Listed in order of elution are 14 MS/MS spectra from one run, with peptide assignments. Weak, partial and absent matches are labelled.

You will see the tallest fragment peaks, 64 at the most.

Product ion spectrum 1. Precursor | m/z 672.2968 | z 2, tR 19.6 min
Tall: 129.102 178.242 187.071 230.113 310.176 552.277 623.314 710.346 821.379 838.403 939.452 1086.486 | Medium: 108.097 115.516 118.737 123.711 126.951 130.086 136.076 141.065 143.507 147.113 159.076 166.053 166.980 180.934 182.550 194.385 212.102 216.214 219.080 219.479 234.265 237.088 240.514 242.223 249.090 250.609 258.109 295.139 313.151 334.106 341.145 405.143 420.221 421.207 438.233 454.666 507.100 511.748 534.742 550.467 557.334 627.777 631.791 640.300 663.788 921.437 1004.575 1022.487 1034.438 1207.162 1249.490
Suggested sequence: AN[Deamidated]AM[Oxidation]TQSANQYK
Confidence: very strong
Precursor error: -2.4 ppm
Source protein: Outer membrane protein beta-barrel domain-containing protein (CUB97_03760, A0A2M8M8D1)
Protein's organism: Prevotella intermedia
Precursor neutral mass: 1342.579 Da
Annotation: 129.102 y(1)-H2O, 130.086 y(1)-NH3, 136.076 immonium Y, 147.113 y(1), 159.076 a(2), 187.071 b(2), 219.080 internal-AM[Oxidation], 230.113 a(3), 249.090 internal-M[Oxidation]T, 258.109 b(3), 310.176 y(2), 334.106 internal-N[Deamidated]AM[Oxidation], 341.145 b(4)-CH4SO, 405.143 b(4), 420.221 y(3)-H2O, 421.207 y(3)-NH3, 438.233 y(3), 534.742 y(9)-H2O(2+), 552.277 y(4), 623.314 y(5), 627.777 y(11)-H2O(2+), 640.300 parent-CH4SO(2+), 663.788 parent-NH3(2+), 710.346 y(6), 821.379 y(7)-NH3, 838.403 y(7), 921.437 y(8)-H2O, 939.452 y(8), 1022.487 y(9)-CH4SO, 1086.486 y(9)

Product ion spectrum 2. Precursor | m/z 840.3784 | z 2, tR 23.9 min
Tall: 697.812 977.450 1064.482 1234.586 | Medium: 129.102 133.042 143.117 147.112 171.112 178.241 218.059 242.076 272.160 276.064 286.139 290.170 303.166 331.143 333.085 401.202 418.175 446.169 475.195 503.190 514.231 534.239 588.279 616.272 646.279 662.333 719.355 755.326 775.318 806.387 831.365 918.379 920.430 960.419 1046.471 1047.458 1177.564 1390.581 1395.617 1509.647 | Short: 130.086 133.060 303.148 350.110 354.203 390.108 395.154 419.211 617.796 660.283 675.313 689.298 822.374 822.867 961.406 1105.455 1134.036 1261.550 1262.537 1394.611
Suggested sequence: GLDC[Carbamidomethyl]GISGNSGKDEE[Methyl]K
Confidence: strong
Precursor error: -2.7 ppm
Precursor neutral mass: 1678.742 Da
Annotation: 129.102 y(1)-H2O, 130.086 y(1)-NH3, 133.042 immonium C(cam), 143.117 a(2), 147.112 y(1), 171.112 b(2), 218.059 internal-C[Carbamidomethyl]G, 272.160 y(2)-H2O, 276.064 internal-DC[Carbamidomethyl], 286.139 b(3), 290.170 y(2), 331.143 internal-C[Carbamidomethyl]GI, 333.085 internal-DC[Carbamidomethyl]G, 401.202 y(3)-H2O, 418.175 a(4), 419.211 y(3), 446.169 b(4), 475.195 a(5), 503.190 b(5), 534.239 y(4), 588.279 a(6), 616.272 b(6), 617.796 y(12)(2+), 662.333 y(5), 689.298 y(13)-NH3(2+), 697.812 y(13)(2+), 719.355 y(6), 755.326 y(14)(2+), 806.387 y(7), 831.365 parent-H2O(2+), 920.430 y(8), 960.419 y(9)-NH3, 961.406 b(10), 977.450 y(9), 1046.471 y(10)-H2O, 1047.458 y(10)-NH3, 1064.482 y(10), 1177.564 y(11), 1234.586 y(12), 1261.550 b(13), 1390.581 b(14), 1394.611 y(13), 1395.617 y(13) iso1, 1509.647 y(14)

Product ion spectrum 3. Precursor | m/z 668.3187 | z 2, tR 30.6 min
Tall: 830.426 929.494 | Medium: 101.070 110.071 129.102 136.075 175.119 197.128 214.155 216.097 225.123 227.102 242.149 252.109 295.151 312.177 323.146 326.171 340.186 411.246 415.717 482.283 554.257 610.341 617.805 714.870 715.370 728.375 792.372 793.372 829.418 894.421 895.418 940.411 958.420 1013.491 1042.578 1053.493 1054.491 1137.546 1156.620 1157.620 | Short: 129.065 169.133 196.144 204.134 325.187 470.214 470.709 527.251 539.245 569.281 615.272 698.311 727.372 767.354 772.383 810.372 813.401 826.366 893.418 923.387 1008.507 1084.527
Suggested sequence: GGHAFVIDGYDGK
Confidence: moderate
Precursor neutral mass: 1334.623 Da
Annotation: 110.071 immonium H, 129.102 y(1)-H2O, 136.075 immonium Y, 204.134 y(2), 252.109 b(3), 295.151 a(4), 323.146 b(4), 470.214 b(5), 539.245 y(5), 569.281 b(6), 767.354 y(7), 1013.491 y(9), 1084.527 y(10)

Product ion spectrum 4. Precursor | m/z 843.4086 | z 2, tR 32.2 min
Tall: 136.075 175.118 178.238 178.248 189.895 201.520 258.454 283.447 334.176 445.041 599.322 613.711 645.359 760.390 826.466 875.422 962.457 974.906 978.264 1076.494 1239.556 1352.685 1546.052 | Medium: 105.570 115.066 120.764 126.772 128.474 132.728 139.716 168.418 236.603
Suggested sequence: LGYIYNSN[Deamidated]DNLKDR
Confidence: very strong
Precursor error: -1.8 ppm
Precursor neutral mass: 1684.803 Da
Annotation: 136.075 immonium Y, 175.118 y(1), 334.176 b(3), 645.359 y(5), 760.390 y(6), 875.422 y(7), 962.457 y(8), 1076.494 y(9), 1239.556 y(10)

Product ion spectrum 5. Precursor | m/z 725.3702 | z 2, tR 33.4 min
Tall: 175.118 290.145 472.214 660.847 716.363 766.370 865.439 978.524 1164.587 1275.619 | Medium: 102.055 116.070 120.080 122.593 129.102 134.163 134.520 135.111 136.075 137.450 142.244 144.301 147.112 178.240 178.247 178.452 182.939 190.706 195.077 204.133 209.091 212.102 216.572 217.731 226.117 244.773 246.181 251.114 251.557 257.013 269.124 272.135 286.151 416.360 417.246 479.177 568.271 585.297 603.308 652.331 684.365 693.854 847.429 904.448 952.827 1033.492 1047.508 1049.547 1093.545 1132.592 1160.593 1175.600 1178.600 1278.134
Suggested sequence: ERADIVYGE[Methyl]IDR
Confidence: moderate
Precursor neutral mass: 1448.726 Da
Annotation: 102.055 a(1), 136.075 immonium Y, 175.118 y(1), 269.124 b(2)-NH3, 272.135 y(2)-H2O, 286.151 b(2), 290.145 y(2), 472.214 b(4), 568.271 b(5)-NH3, 585.297 b(5), 603.308 y(5), 652.331 y(11)-NH3(2+), 660.847 y(11)(2+), 684.365 b(6), 716.363 parent-H2O(2+), 766.370 y(6), 847.429 b(7), 865.439 y(7), 904.448 b(8), 978.524 y(8), 1047.508 b(9), 1093.545 y(9), 1132.592 a(10), 1160.593 b(10), 1164.587 y(10), 1275.619 b(11)

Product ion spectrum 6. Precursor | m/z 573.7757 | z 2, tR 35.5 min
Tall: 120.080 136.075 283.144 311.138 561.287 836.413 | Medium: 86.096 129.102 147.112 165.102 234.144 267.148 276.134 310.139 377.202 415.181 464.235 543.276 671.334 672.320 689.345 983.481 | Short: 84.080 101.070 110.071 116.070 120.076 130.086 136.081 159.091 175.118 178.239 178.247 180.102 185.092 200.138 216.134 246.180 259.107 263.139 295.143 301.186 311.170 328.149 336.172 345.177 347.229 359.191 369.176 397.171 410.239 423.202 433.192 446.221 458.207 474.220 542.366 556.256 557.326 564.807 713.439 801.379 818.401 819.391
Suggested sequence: YFFQPSE[Methyl]SK
Confidence: strong
Precursor error: -2.2 ppm
Precursor neutral mass: 1145.537 Da
Annotation: 84.080 immonium K-NH3, 101.070 immonium Q, 120.080 immonium F, 129.102 y(1)-H2O, 130.086 y(1)-NH3, 136.075 immonium Y, 147.112 y(1), 185.092 internal-PS, 216.134 y(2)-H2O, 234.144 y(2), 267.148 internal-FF-CO, 276.134 internal-FQ, 283.144 a(2), 295.143 internal-FF, 310.139 internal-PSE[Methyl]-H2O, 311.138 b(2), 328.149 internal-PSE[Methyl], 336.172 y(6)-H2O(2+), 345.177 y(6)(2+), 359.191 y(3)-H2O, 377.202 y(3), 415.181 internal-PSE[Methyl]S, 423.202 internal-FFQ, 446.221 y(4)-H2O, 458.207 b(3), 464.235 y(4), 543.276 y(5)-H2O, 561.287 y(5), 671.334 y(6)-H2O, 672.320 y(6)-NH3, 689.345 y(6), 818.401 y(7)-H2O, 819.391 y(7)-NH3, 836.413 y(7), 983.481 y(8)

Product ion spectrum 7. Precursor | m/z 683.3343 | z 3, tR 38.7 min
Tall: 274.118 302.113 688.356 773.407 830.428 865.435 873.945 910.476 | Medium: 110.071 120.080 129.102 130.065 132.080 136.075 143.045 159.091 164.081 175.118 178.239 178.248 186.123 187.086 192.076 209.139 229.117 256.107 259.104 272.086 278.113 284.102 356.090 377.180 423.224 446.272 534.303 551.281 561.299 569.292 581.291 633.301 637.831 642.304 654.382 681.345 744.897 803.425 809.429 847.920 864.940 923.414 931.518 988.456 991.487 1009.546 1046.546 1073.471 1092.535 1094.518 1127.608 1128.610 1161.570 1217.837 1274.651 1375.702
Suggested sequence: DWSNGLTLDDKEIDKE[Methyl]R
Confidence: strong
Precursor error: -2.3 ppm
Precursor neutral mass: 2046.981 Da
Annotation: 159.091 immonium W, 175.118 y(1), 229.117 internal-LD, 259.104 internal-SNG, 274.118 a(2), 284.102 b(2)-H2O, 302.113 b(2), 446.272 y(3), 561.299 y(4), 581.291 y(9)(2+), 637.831 y(10)(2+), 688.356 y(11)(2+), 744.897 y(12)(2+), 773.407 y(13)(2+), 803.425 y(6), 830.428 y(14)(2+), 864.940 y(15)-H2O(2+), 865.435 y(15)-NH3(2+), 873.945 y(15)(2+), 931.518 y(7), 1046.546 y(8), 1161.570 y(9), 1274.651 y(10), 1375.702 y(11)

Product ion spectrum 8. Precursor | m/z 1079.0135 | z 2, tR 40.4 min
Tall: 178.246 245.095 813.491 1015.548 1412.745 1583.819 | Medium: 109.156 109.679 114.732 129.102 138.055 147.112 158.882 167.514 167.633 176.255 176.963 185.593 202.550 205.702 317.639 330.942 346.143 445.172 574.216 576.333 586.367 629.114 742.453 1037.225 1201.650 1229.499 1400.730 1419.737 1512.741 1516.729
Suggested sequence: [Acetyl]-AMAEEGNPNSVSDAGVGVLAAR
Confidence: very weak
Precursor neutral mass: 2156.012 Da
Annotation: 245.095 b(2), 445.172 b(4), 574.216 b(5), 586.367 y(6), 742.453 y(8), 813.491 y(9), 1015.548 y(11), 1201.650 y(13), 1229.499 b(12), 1412.745 y(15), 1583.819 y(17)

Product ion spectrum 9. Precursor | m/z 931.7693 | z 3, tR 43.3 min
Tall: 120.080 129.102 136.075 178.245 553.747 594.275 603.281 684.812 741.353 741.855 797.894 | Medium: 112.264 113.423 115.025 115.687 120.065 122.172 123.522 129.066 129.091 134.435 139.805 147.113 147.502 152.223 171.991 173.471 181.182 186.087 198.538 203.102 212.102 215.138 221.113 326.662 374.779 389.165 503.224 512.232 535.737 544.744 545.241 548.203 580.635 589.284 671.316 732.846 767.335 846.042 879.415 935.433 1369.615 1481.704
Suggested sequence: NTADHEVHTTVYLIYETTNNAGQTT
Confidence: strong
Precursor error: -1.0 ppm
Precursor neutral mass: 2792.286 Da
Annotation: 120.065 y(1), 129.066 internal-AG, 136.075 immonium Y, 186.087 internal-NA, 203.102 y(2)-H2O, 221.113 y(2), 389.165 y(4)-NH3, 503.224 b(9)(2+), 544.744 b(10)-H2O(2+), 545.241 b(10)-NH3(2+), 553.747 b(10)(2+), 594.275 b(11)-H2O(2+), 603.281 b(11)(2+), 684.812 b(12)(2+), 732.846 b(13)-NH3(2+), 741.353 b(13)(2+), 741.855 b(13)(2+) iso1, 767.335 b(7), 797.894 b(14)(2+), 879.415 b(15)(2+), 935.433 b(16)-NH3(2+), 1481.704 b(13)

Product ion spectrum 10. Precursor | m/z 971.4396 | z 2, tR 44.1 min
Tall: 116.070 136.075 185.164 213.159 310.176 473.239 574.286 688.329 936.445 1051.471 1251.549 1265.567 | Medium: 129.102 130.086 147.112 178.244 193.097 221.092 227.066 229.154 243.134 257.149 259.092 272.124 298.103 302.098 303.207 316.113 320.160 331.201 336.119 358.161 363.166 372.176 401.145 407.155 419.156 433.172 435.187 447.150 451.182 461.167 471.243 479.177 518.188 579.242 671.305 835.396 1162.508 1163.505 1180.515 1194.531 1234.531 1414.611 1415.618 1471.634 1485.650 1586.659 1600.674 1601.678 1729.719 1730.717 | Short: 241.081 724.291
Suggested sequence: VLE[Methyl]DGYAEDTFNTYYK
Confidence: moderate
Lower-ranked matches: VLED[Methyl]GYAEDTFNTYYK - very weak
Localization is not certain.
Precursor neutral mass: 1940.865 Da
Annotation, taking the likeliest candidate: 129.102 y(1)-H2O, 130.086 y(1)-NH3, 136.075 immonium Y, 147.112 y(1), 185.164 a(2), 193.097 internal-GY-CO, 213.159 b(2), 221.092 internal-GY, 229.154 internal-LE[Methyl]-CO, 241.081 internal-E[Methyl]D-H2O, 257.149 internal-LE[Methyl], 259.092 internal-E[Methyl]D, 298.103 internal-E[Methyl]DG-H2O, 310.176 y(2), 316.113 internal-E[Methyl]DG, 336.119 internal-DGY, 363.166 internal-TFN, 372.176 internal-LE[Methyl]D, 407.155 internal-DGYA, 471.243 b(4), 473.239 y(3), 479.177 internal-E[Methyl]DGY, 574.286 y(4), 671.305 y(5)-NH3, 688.329 y(5), 835.396 y(6), 936.445 y(7), 1051.471 y(8), 1162.508 y(9)-H2O, 1163.505 y(9)-H2O iso1, 1180.515 y(9), 1234.531 y(10)-NH3, 1251.549 y(10), 1414.611 y(11), 1415.618 y(11) iso1, 1471.634 y(12), 1586.659 y(13), 1729.719 y(14), 1730.717 y(14) iso1

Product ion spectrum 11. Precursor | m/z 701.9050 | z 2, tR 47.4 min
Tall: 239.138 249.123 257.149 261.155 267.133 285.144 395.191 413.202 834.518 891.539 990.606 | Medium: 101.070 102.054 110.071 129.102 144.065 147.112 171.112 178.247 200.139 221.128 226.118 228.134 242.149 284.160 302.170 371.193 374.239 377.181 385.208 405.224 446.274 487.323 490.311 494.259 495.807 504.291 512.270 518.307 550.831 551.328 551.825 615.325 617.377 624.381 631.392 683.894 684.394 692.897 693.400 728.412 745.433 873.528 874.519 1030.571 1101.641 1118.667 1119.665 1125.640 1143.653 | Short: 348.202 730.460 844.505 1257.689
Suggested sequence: [Acetyl]-ELQVGPLHLLNK
Confidence: weak
Precursor neutral mass: 1401.795 Da
Annotation: 101.070 immonium Q, 102.054 immonium E, 110.071 immonium H, 129.102 y(1)-H2O, 144.065 a(1), 147.112 y(1), 200.139 internal-QV-CO, 228.134 internal-QV, 242.149 internal-LQ, 257.149 a(2), 261.155 y(2), 267.133 b(2)-H2O, 285.144 b(2), 348.202 internal-PLH, 374.239 y(3), 385.208 a(3), 395.191 b(3)-H2O, 405.224 internal-GPLH, 413.202 b(3), 446.274 y(8)(2+), 487.323 y(4), 494.259 b(4)-H2O, 495.807 y(9)(2+), 512.270 b(4), 551.328 y(10)-NH3(2+), 551.825 y(10)-NH3(2+) iso1, 624.381 y(5), 692.897 parent-H2O(2+), 693.400 parent-H2O(2+) iso1, 834.518 y(7), 874.519 y(8)-NH3, 891.539 y(8), 990.606 y(9), 1101.641 y(10)-NH3, 1118.667 y(10)

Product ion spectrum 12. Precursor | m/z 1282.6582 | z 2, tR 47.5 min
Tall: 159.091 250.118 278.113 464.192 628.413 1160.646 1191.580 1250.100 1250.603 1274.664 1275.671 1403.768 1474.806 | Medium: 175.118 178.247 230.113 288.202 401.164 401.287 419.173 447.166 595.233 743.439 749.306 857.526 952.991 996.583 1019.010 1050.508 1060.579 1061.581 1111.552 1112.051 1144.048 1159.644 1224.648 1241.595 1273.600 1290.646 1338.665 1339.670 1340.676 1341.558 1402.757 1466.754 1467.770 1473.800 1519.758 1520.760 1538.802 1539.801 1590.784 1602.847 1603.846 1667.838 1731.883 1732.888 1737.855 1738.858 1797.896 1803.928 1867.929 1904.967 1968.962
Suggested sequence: unidentified
Precursor neutral mass: 2563.302 Da

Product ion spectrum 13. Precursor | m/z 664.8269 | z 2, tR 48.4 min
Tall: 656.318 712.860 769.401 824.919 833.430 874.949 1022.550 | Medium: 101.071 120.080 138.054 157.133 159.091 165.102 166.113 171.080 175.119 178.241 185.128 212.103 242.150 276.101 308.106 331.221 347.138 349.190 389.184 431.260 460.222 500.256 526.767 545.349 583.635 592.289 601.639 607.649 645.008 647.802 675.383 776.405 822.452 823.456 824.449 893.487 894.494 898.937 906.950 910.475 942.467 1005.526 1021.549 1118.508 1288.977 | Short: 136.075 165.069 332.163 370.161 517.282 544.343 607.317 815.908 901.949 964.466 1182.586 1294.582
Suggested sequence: FC[Carbamidomethyl]QAFMLE[Methyl]LR
Confidence: moderate
Precursor neutral mass: 1327.639 Da
Annotation: 101.071 immonium Q, 120.080 immonium F, 175.119 y(1), 308.106 b(2), 431.260 y(3), 544.343 y(4), 656.318 parent-NH3(2+), 675.383 y(5), 822.452 y(6), 893.487 y(7), 1021.549 y(8)

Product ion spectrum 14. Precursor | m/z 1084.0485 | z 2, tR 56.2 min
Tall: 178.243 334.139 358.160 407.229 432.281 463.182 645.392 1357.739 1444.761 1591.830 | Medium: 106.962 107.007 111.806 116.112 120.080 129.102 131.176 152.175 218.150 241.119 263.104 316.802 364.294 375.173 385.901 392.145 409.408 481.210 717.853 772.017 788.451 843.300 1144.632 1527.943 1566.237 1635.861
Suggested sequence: IEDFAFSDVQNLE[Methyl]NVTIAK
Confidence: weak
Precursor neutral mass: 2166.082 Da
Annotation: 120.080 immonium F, 129.102 y(1)-H2O, 218.150 y(2), 334.139 internal-DFA, 358.160 b(3), 392.145 internal-EDF, 432.281 y(4), 463.182 internal-EDFA, 481.210 internal-DFAF, 645.392 y(6), 788.451 y(7), 1357.739 y(12), 1444.761 y(13), 1591.830 y(14)

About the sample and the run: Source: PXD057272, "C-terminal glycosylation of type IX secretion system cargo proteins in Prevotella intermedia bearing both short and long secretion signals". Source species: Prevotella intermedia ATCC 25611 = DSM 20706. The study characterises C-terminal glycosylation and signal cleavage of type IX secretion system cargo proteins in Prevotella intermedia, which carry short or long C-terminal signal domains. Membrane and outer membrane vesicle fractions were partially deglycosylated, separated by SDS-PAGE into gel segments and analysed by LC-MS/MS; culture fluid proteins below 10 kDa were analysed to locate cleavage sites. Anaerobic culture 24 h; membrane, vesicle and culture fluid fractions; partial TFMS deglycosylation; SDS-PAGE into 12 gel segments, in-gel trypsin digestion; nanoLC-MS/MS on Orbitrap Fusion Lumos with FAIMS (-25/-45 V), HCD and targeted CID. Sample details: strain: ATCC 25611; medium: brain-heart infusion and tryptic soy broth with hemin, vitamin K and cysteine; time: 24 h growth. The protease used was trypsin. The fragmentation method was HCD, and the measurements were made on Orbitrap Fusion Lumos.